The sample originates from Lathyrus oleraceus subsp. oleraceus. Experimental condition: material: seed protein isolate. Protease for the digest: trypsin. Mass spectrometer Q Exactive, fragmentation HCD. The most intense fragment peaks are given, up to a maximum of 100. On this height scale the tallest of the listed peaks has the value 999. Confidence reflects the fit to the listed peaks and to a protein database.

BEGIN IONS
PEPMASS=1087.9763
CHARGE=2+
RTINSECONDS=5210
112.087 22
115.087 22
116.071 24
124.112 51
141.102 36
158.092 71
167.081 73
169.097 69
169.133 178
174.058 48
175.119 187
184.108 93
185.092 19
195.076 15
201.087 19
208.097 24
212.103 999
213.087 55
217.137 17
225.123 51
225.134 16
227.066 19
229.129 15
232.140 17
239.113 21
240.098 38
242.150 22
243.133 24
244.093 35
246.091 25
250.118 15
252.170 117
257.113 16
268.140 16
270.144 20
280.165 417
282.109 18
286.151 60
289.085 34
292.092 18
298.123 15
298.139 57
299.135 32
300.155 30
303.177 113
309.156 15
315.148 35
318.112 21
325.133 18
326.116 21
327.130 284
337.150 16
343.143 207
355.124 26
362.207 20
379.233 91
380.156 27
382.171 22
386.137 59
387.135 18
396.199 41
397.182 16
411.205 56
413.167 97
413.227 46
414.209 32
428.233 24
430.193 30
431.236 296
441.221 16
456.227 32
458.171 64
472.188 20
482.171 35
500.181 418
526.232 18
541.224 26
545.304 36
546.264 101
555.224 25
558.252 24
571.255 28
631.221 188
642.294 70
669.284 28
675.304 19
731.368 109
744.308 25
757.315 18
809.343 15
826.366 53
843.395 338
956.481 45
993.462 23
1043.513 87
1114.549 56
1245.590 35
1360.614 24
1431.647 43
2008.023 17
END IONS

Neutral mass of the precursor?
2173.938 Da, the result of (m/z minus 1.00728) times 2.

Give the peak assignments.
175.12,y1 +R
303.18,y2 +Q
431.24,y3 +Q
546.26,y4 +D
675.30,y5 +E
843.40,y7 +PA
956.48,y8 +L
1043.51,y9 +S
1114.55,y10 +A
1245.59,y11 +M
1360.61,y12 +D
1431.65,y13 +A
174.06,b1 +[Acetyl]-M
289.09,b2 +D
386.14,b3 +P
500.18,b4 +N
631.22,b5 +M
744.31,b6 +I
158.09,y1-NH3
286.15,y2-NH3
413.23,y3-H2O
414.21,y3-NH3
826.37,y7-NH3
482.17,b4-H2O
472.19,a4
298.14,internal PAE
300.16,internal IAD
318.11,internal ADM
327.13,internal DPN
343.14,internal PNM
413.17,internal PAED
456.23,internal PNMI
458.17,internal DPNM
541.22,internal PAEDQ
642.29,internal PNMIAD
669.28,internal PAEDQQ
112.09,R-NH3 immonium

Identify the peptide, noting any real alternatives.
[Acetyl]-MDPNMIADMASLPAEDQQR
Estimated probability: 99%

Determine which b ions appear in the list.
b1, b2, b3, b4, b5 and b6.

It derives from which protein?
Uncharacterized protein (KIW84_060109, A0A9D4W0G5, Pisum sativum), residues 69 to 87; number of other genes with the same peptide: 1.